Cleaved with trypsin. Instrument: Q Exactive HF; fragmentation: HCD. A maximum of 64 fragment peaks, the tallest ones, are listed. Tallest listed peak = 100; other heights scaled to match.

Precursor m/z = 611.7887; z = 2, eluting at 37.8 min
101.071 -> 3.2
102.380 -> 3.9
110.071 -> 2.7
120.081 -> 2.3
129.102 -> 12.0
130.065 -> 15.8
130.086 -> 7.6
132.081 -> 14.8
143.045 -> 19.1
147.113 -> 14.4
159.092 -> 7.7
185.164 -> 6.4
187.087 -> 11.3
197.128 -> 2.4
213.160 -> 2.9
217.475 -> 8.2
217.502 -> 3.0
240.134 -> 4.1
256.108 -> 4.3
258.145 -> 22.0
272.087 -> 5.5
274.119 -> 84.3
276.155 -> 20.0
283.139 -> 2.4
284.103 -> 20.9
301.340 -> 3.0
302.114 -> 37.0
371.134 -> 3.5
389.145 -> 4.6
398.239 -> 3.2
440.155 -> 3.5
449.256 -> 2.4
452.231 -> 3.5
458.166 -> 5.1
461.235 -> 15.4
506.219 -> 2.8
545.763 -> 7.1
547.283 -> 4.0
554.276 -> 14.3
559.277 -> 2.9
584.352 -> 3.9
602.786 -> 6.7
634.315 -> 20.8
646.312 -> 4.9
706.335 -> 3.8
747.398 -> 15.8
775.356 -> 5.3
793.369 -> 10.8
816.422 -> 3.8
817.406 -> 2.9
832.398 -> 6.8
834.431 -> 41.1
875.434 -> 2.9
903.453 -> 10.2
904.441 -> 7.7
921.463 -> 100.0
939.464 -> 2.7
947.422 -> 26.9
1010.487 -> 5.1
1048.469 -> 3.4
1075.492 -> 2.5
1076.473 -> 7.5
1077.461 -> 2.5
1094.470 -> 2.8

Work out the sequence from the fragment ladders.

Taking the precursor at m/z 611.7887 with its charge of 2+, we get a neutral mass of 1221.563 Da.

y fragments, read from the C-terminus, starting with one water and one proton (19.018):
y1 147.113: +128.095 = K
y2 276.155: +129.042 = E
y4 547.283: +271.128 = possibly D + R
y5 634.315: +87.032 = S
y6 747.398: +113.083 = L/I
y7 834.431: +87.033 = S
y8 921.463: +87.032 = S
Remaining mass between the last y ion and MH+: 301.11 = possibly D + W

b series, N-terminal end first, starting from the mass of a proton (1.007):
b2 302.114: +301.107 = possibly D + W
b3 389.145: +87.031 = S
b 832.398: +443.253 = a gap (residues unknown)
b 947.422: +115.024 = D
b 1076.473: +129.051 = E
Gap from the last b ion to MH+ - H2O: 128.09 = K

Between the cleavages of b 832.398 and y 547.283, by the precursor mass: 156.10 = R

So far the sequence reads [gap 301.107]SSLSRDEK, with masses in place of the unread parts. Mass does not tell L from I, so L stands for either.

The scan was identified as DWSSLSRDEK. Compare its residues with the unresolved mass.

301.107 Da is DW, whose residues add up to 301.106.
Whole peptide: calculated 1221.563 Da, measured 1221.563.

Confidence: secure
Fragment annotation: y1 147.113, y2 276.155, y4 547.283, y5 634.315, y6 747.398, y7 834.431, y8 921.463, y8^2 461.235, y9^2 554.276, b2 302.114, b3 389.145, b7 832.398, b8 947.422, b9 1076.473, y1-H2O 129.102, y1-NH3 130.086, y2-H2O 258.145, y7-H2O 816.422, y7-NH3 817.406, y8-H2O 903.453, y8-NH3 904.441, y8-H2O^2 452.231, y9-NH3^2 545.763, b2-H2O 284.103, b3-H2O 371.134, b4-H2O 458.166, a2 274.119, a9 1048.469, precursor-H2O^2 602.786, Imm-W 159.092